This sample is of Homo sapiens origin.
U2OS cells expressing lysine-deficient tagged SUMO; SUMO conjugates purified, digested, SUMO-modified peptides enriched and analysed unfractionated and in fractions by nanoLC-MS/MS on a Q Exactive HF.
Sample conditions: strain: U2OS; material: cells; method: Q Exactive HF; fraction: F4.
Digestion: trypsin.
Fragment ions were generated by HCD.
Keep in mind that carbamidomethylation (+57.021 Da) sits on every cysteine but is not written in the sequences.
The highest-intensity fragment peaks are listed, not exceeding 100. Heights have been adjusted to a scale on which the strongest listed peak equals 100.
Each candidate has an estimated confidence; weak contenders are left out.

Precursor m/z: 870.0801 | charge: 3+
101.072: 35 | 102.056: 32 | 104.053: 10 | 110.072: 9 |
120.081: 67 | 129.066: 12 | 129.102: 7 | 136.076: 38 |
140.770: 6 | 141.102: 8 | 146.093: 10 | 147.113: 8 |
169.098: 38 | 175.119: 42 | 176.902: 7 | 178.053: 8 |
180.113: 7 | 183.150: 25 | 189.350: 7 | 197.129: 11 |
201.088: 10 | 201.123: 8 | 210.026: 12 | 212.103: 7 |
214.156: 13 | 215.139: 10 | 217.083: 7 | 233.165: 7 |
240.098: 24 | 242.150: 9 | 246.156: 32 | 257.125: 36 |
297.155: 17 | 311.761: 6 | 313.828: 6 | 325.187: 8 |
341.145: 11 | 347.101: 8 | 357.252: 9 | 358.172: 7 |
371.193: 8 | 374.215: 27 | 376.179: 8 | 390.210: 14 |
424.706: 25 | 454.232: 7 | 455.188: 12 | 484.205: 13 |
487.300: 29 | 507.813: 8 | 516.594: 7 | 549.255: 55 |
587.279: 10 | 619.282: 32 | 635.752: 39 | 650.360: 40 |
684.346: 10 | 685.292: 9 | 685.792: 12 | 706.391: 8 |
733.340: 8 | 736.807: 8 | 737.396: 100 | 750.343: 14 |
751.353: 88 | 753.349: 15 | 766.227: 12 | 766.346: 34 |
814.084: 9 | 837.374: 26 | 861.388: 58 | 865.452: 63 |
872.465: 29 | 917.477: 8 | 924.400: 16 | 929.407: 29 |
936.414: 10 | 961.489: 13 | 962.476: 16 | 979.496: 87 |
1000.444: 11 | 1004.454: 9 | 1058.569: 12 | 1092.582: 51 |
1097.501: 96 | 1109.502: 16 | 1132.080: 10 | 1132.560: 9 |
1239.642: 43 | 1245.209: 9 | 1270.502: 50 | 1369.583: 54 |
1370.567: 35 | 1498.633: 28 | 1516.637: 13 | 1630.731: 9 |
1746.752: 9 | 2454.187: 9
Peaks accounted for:
- y1, 175.119
- y2, 246.156
- y3, 374.215
- y4, 487.300
- y5, 650.360
- y6, 737.396
- y7, 865.452
- y8, 979.496
- y9, 1092.582
- y10, 1239.642
- b5, 587.279
- b6, 750.343
- b7, 837.374
- b8, 924.400
- b11, 1270.502
- b11 2+, 635.752
- b12 2+, 685.292
- b13, 1516.637
- b16 2+, 936.414
- y8-H2O, 961.489
- y8-NH3, 962.476
- b13-H2O, 1498.633
- b19-NH3 2+, 1109.502
- int. SL, 201.123
- int. LQ-CO, 214.156
- int. LQ, 242.150
- int. CGE, 347.101
- immonium Q, 101.072
- immonium E, 102.056
- immonium F, 120.081
- immonium Y, 136.076
- b12 2+ isotope, 685.792
Interpretation: DRSLDYSSCGEVFLNQSYLQAR
Confidence in the match: almost certain
Not ruled out: none found
Modified residues: only the fixed ones
Formula: C111H170N32O39S
Theoretical neutral mass: 2607.2024 Da
Precursor mass error: +6.2 ppm
Explained intensity: 47%
From protein: Zinc finger protein 778 (ZNF778, Q96MU6)
Residues: 194-215
Observed mass: 2607.218 Da
Order not shown by the fragments: D1-D5, C9-E11